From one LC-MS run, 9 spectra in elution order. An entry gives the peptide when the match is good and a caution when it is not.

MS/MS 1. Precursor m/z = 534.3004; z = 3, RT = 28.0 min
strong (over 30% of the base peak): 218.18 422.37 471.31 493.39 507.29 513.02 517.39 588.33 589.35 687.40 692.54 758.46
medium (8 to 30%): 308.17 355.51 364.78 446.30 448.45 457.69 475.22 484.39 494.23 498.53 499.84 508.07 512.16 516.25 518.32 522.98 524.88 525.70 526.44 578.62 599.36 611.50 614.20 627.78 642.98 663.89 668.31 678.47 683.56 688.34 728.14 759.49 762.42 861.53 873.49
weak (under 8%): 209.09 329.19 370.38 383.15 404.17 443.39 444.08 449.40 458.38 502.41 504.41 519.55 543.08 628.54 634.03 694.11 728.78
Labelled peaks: 218.18 -> y2, 329.19 -> y3-H2O, 364.78 -> b7++, 370.38 -> b4, 422.37 -> b8++, 446.30 -> y4, 457.69 -> b9++, 471.31 -> b5, 507.29 -> b10++, 517.39 -> y5, 518.32 -> y5 13C, 543.08 -> b11++, 578.62 -> b12++, 588.33 -> y6, 589.35 -> y6 13C, 599.36 -> b6, 627.78 -> b13++, 683.56 -> b14-H2O++, 687.40 -> y7, 688.34 -> y7 13C, 692.54 -> b14++, 728.14 -> b15++, 758.46 -> y8, 759.49 -> y8 13C, 873.49 -> y9
Best match: GGRVTKEDAVAAVEAK 99%
Elemental formula: C67H117N21O24 | Mass error: +13.3 ppm | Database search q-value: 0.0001

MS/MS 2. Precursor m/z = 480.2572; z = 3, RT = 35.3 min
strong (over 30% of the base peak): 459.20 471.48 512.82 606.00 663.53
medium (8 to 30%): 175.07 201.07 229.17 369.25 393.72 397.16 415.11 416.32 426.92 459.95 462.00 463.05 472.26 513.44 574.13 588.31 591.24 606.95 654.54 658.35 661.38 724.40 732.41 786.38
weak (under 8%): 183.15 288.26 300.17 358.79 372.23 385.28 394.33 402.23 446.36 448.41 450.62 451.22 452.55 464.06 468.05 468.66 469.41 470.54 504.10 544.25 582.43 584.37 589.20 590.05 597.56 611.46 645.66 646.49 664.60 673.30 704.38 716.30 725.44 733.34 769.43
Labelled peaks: 201.07 -> a2, 229.17 -> b2, 397.16 -> b4-H2O, 415.11 -> b4 or y7++, 512.82 -> y9++, 582.43 -> y5, 606.00 -> y11++, 654.54 -> y12-H2O++, 663.53 -> y12++
Best match: LDGEPVM[Oxidation]VIGHQK 99%
Elemental formula: C62H103N17O20S | Mass error: +14.7 ppm | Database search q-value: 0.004

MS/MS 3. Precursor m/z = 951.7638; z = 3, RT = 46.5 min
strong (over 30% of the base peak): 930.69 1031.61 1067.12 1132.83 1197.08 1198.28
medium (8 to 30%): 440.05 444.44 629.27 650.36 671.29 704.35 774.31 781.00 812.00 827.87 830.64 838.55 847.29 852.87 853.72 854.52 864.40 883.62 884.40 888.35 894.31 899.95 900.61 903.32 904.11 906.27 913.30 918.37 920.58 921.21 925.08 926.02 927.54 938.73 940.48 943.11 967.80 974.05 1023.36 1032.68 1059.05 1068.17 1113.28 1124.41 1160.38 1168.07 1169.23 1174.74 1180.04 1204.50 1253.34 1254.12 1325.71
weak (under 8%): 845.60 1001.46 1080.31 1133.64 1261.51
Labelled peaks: 774.31 -> b9-H2O, 781.00 -> y14++, 852.87 -> y16++, 920.58 -> b10, 967.80 -> y18++, 1031.61 -> y19++, 1067.12 -> y20++, 1132.83 -> y21++, 1168.07 -> y22++, 1253.34 -> y24++, 1254.12 -> b25++
Best match: GM[Oxidation]GSLGAMAQTQGSSDRYFQDSSAGAEK 80% or GMGSLGAM[Oxidation]AQTQGSSDRYFQDSSAGAEK 5%
Localization is not certain.

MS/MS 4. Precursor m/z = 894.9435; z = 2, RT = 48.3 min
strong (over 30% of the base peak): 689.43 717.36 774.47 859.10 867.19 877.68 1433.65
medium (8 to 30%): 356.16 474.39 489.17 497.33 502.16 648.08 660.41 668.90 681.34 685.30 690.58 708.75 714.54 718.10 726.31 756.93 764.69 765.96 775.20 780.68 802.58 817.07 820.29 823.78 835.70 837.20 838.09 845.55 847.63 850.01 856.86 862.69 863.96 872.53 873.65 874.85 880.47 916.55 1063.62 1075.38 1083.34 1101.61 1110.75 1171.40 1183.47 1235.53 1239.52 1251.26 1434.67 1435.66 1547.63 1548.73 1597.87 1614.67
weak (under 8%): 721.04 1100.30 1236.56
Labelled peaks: 356.16 -> b3, 474.39 -> y4, 668.90 -> y12++, 689.43 -> y6, 690.58 -> y6 13C, 717.36 -> y13++, 726.31 -> b7, 774.47 -> y14++, 802.58 -> y7, 916.55 -> y8, 1063.62 -> y9, 1100.30 -> b10, 1235.53 -> y11, 1236.56 -> y11 13C, 1433.65 -> y13, 1434.67 -> y13 13C, 1547.63 -> y14, 1548.73 -> y14 13C, 1614.67 -> b15
Best match: LQNPTGDM[Oxidation]NLSQDLAR 99%
Elemental formula: C72H121N23O28S | Mass error: +14.1 ppm | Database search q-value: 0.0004

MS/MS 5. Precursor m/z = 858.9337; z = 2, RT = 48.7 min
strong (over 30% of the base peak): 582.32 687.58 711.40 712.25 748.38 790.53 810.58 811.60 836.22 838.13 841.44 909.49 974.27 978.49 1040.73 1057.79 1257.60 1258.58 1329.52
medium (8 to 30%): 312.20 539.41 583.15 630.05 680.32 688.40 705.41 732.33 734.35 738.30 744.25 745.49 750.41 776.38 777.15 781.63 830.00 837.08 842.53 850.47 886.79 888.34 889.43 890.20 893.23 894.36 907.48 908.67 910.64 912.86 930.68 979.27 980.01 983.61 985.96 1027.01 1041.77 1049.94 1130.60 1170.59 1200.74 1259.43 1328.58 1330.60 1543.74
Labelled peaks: 312.20 -> y2, 582.32 -> y5, 583.15 -> y5 13C, 711.40 -> y6, 810.58 -> y7, 811.60 -> y7 13C, 907.48 -> b9, 909.49 -> y8, 910.64 -> y8 13C, 1040.73 -> y9, 1041.77 -> y9 13C, 1257.60 -> y11, 1258.58 -> y11 13C, 1328.58 -> y12
Best match: FGAIAGC[Carbamidomethyl]MVVEGNVHR 99%
Elemental formula: C73H117N23O21S2 | Mass error: +17.0 ppm | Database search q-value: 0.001

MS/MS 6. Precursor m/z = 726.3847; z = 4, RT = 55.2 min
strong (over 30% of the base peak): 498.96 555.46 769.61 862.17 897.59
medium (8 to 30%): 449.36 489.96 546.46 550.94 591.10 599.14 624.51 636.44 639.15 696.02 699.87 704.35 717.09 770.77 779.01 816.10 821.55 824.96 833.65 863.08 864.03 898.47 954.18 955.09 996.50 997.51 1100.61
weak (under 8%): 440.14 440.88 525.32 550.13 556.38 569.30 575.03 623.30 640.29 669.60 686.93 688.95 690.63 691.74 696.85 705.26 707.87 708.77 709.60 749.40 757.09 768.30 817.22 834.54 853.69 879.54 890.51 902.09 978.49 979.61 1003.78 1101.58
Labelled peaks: 498.96 -> b9++, 555.46 -> b10++, 569.30 -> b5, 623.30 -> b6-NH3, 636.44 -> y18+++, 696.02 -> y13++, 757.09 -> b14++, 768.30 -> b7, 769.61 -> y14++, 779.01 -> y22+++, 821.55 -> y23+++, 833.65 -> y15++, 862.17 -> y16++, 897.59 -> y17++, 954.18 -> y18++, 978.49 -> b9-H2O, 996.50 -> b9, 1003.78 -> y19++
Best match: QALQQAQEVLAGQFNPDHPQSAALGKR 99%
Elemental formula: C125H200N40O40 | Mass error: +8.7 ppm | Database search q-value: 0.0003

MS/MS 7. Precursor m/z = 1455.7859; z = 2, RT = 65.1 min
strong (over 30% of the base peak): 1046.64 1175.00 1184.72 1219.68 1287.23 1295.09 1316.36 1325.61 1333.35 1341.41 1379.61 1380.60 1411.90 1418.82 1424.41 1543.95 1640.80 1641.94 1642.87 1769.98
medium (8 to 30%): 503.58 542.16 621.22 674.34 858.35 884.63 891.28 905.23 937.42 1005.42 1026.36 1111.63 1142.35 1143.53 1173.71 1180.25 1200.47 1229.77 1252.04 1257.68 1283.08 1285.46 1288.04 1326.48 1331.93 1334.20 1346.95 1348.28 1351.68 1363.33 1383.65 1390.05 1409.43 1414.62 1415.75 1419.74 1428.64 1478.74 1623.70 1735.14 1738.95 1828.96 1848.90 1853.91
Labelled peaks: 858.35 -> b8, 891.28 -> y7, 1005.42 -> y8, 1142.35 -> b11, 1173.71 -> y10, 1333.35 -> b24++ or y24-H2O++, 1414.62 -> y12, 1478.74 -> b14-H2O, 1543.95 -> y13, 1623.70 -> y14-NH3, 1640.80 -> y14
Best match: VQAVQQFGGNIKPEQLPANLFQEQAR 90%
Elemental formula: C129H204N38O39 | Mass error: +14.6 ppm | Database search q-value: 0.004

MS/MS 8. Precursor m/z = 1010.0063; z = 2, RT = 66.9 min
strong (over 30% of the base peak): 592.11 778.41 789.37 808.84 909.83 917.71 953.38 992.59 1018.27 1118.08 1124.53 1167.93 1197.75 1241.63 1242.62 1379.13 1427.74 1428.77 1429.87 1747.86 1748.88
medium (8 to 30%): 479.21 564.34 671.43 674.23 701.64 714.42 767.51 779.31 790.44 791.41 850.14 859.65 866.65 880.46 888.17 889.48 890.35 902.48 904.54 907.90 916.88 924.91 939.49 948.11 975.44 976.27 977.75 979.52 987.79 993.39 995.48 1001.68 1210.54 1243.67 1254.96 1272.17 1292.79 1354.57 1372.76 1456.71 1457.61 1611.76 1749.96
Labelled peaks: 479.21 -> b4, 564.34 -> a5, 674.23 -> y6, 714.42 -> y13++, 778.41 -> b7, 779.31 -> b7 13C, 789.37 -> y7, 902.48 -> y8, 1241.63 -> y11, 1242.62 -> y11 13C, 1427.74 -> y13, 1428.77 -> y13 13C, 1611.76 -> y15, 1747.86 -> b16, 1748.88 -> b16 13C
Best match: M[Oxidation]LM[Oxidation]AIGEPELLDTSVDPR 90%
Elemental formula: C85H143N21O31S2 | Mass error: +13.9 ppm | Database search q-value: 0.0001

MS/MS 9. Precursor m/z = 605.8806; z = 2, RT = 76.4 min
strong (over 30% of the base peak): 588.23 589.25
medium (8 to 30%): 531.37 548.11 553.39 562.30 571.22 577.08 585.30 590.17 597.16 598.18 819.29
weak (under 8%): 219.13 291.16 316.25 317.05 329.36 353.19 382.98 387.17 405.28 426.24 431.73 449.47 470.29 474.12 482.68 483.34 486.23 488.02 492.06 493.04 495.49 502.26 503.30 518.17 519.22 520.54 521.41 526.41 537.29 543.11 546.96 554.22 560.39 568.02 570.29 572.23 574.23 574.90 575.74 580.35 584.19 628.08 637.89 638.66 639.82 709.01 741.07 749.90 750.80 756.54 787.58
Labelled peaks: -
Best match: no reliable match

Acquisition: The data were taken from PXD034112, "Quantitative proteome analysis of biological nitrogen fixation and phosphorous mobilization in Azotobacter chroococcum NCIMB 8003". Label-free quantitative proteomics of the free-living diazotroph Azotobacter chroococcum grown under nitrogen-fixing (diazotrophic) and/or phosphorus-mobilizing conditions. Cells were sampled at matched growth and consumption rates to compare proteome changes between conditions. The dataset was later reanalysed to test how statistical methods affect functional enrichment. Conditions of this sample: organism: Azotobacter chroococcum; strain: NCIMB 8003; material: cells. The proteins had been digested by trypsin. MS/MS on Orbitrap Fusion, fragmentation by CID. Fragment tolerance: 0.5 m/z.